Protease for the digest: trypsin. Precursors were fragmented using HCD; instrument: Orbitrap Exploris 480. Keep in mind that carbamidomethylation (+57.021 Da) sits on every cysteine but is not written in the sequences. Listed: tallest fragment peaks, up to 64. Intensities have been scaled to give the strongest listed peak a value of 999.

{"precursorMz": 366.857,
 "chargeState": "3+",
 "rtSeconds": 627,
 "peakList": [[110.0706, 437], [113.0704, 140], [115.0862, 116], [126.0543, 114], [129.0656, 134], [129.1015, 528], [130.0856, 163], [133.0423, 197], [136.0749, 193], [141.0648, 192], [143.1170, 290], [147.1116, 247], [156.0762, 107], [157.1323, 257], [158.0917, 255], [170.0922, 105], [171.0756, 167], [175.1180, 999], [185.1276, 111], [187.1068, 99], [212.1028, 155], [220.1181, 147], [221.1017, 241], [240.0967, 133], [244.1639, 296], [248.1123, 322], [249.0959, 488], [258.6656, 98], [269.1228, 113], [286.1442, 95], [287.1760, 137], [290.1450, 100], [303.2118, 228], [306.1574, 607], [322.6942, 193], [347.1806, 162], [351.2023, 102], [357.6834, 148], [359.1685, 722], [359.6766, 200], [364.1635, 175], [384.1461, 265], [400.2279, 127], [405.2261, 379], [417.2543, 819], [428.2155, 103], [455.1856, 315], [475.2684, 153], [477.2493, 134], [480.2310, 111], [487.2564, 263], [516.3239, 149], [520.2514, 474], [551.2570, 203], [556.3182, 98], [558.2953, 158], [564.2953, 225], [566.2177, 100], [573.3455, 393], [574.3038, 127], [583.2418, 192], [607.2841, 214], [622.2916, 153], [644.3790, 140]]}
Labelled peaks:
175.1180  y1 +R
303.2118  y2 +K
417.2543  y3 +N
516.3239  y4 +V
258.6656  y4^2
573.3455  y5 +G
287.1760  y5^2
644.3790  y6 +A
322.6942  y6^2
141.0648  b2 +GT(-h2o)
269.1228  b3 +Q
384.1461  b4 +D
455.1856  b5 +A
583.2418  b7 +AG
158.0917  y1-NH3
400.2279  y3-NH3
556.3182  y5-NH3
566.2177  b7-NH3
113.0704  a2
Peptide: GT(-h2o)QDAAGVNKR
Posterior probability: 50%
Not ruled out: GTQD(-h2o)AAGVNKR (confidence 40%)